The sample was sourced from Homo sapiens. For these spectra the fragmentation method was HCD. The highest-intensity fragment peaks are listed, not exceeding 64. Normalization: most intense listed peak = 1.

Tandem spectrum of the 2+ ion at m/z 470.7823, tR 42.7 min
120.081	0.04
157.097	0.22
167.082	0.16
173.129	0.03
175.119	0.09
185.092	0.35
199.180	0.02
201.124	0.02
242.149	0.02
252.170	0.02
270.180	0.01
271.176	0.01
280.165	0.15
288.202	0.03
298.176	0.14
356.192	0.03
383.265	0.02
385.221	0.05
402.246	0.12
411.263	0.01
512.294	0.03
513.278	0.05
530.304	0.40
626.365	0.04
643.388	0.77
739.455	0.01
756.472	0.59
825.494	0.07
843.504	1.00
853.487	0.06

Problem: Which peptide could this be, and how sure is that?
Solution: PSILQNLR
Posterior probability: 99%

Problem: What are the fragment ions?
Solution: 157.10: a2 | 167.08: b2-H2O | 173.13: int SI-CO | 175.12: y1 | 185.09: b2 | 201.12: int SI | 242.15: int LQ | 270.18: a3 | 271.18: y2-NH3 | 280.17: b3-H2O | 288.20: y2 | 298.18: b3 | 356.19: int LQN | 383.27: a4 | 385.22: y3-NH3 | 402.25: y3 | 411.26: b4 | 512.29: y4-H2O | 513.28: y4-NH3 | 530.30: y4 | 626.37: y5-NH3 | 643.39: y5 | 756.47: y6 | 825.49: y7-H2O | 843.50: y7